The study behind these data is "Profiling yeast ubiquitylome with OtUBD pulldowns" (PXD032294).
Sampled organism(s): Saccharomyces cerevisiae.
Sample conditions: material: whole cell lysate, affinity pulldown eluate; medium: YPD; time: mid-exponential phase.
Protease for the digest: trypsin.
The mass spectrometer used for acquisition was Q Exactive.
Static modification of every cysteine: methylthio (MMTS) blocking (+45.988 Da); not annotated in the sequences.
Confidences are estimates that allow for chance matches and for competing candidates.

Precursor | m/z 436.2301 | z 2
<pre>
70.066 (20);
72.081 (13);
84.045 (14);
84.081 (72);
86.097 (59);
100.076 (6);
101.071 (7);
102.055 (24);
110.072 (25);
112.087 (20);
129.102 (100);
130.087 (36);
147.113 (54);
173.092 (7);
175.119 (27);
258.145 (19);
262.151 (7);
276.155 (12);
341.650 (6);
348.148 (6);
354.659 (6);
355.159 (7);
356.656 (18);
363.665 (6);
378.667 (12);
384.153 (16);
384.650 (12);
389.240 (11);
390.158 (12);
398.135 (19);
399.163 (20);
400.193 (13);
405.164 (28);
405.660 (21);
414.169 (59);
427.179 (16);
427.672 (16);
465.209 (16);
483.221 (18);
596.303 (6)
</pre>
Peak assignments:
ion	m/z
y1	147.113
y2	276.155
y3	389.240
b3	355.159
b4	483.221
b5	596.303
y1-18	129.102
y1-17	130.087
y2-18	258.145
b4-18	465.209
b6-17^2	354.659
a1	84.045
K-17 immonium	84.081
L/I immonium	86.097
Q immonium	101.071
E immonium	102.055
What it could be:
1. [Gln->pyro-Glu]-QDKQIEK | 0.99
Formula: C37H62N10O14
Calculated mass: 870.4447 Da
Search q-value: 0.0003
From protein: Mitochondrial oxaloacetate transport protein (OAC1, P32332)
Residues: 8-14
Taxon: Saccharomyces cerevisiae
Order taken from the database: Q1-K3